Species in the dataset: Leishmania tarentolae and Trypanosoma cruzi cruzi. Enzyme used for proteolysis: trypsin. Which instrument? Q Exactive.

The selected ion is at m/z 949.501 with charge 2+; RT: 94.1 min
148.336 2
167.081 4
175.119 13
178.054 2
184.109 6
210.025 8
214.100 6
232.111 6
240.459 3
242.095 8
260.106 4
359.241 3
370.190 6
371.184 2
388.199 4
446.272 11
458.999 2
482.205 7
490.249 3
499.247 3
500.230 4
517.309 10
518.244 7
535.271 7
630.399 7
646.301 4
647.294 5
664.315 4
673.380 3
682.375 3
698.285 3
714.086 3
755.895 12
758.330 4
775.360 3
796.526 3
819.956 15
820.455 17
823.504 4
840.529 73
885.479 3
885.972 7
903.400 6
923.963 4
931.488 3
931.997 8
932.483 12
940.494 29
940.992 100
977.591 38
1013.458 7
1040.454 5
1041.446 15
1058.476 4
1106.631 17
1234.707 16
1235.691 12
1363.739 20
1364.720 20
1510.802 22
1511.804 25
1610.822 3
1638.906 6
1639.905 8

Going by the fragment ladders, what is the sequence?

The precursor has m/z 949.501 and charge 2+, which gives a neutral mass of 1896.987 Da.

From the C-terminus, the y series, with water plus one proton (19.018) as its origin:
y1 175.119: +156.101 = R
y3 359.241: +184.122 = a mass that would fit A + L/I
y4 446.272: +87.031 = S
y5 517.309: +71.037 = A
y6 630.399: +113.090 = L/I
y8 840.529: +210.130 = a mass that would fit L/I + P
y9 977.591: +137.062 = H
y10 1106.631: +129.040 = E
y11 1234.707: +128.076 = Q
y12 1363.739: +129.032 = E
y13 1510.802: +147.063 = F
y14 1638.906: +128.104 = K
Last y ion to MH+: 259.09 = a mass that would fit C(+57.02) + V, or M + Q

b series, N-terminal end first, starting from the mass of a proton (1.007):
b2 260.106: +259.099 = a mass that would fit C(+57.02) + V, or M + Q
b3 388.199: +128.093 = K
b4 535.271: +147.072 = F
b5 664.315: +129.044 = E
b 1058.476: +394.161 = an unresolved gap
b 1610.822: +552.346 = an unresolved gap
The whole peptide (MH+ - H2O) lies 269.16 above the last b ion, matching an unresolved gap

Given the precursor mass, the b ion at 1610.822 and the y ion at 359.241 break bonds that are 71.06 apart: A
Given the precursor mass, the b ion at 1610.822 and the y ion at 175.119 break bonds that are 113.06 apart: L/I

Together the steps give <259.099>KFEQEH<210.130>LASALR, with each open stretch written as its mass. I and L are not distinguished.

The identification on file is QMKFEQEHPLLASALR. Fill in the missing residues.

QM weighs 259.099, for the gap of 259.099.
PL weighs 210.137, for the gap of 210.130.
Peptide mass: 1896.988 Da (calculated).

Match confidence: 99%
Peak assignments:
175.12	y1
232.11	a2
242.10	b2-H2O
260.11	b2
359.24	y3
370.19	b3-H2O
388.20	b3
446.27	y4
517.31	y5
518.24	b4-NH3
535.27	b4
630.40	y6
646.30	b5-H2O
647.29	b5-NH3
664.32	b5
682.38	y12++
755.90	y13++
819.96	y14++
820.46	y14++ 13C
823.50	y8-NH3
840.53	y8
885.48	y15++
903.40	b7-H2O
940.49	precursor-H2O++
940.99	precursor-NH3++
977.59	y9
1040.45	b8-H2O
1041.45	b8-NH3
1058.48	b8
1106.63	y10
1234.71	y11
1363.74	y12
1510.80	y13
1511.80	y13 13C
1610.82	b14
1638.91	y14
1639.91	y14 13C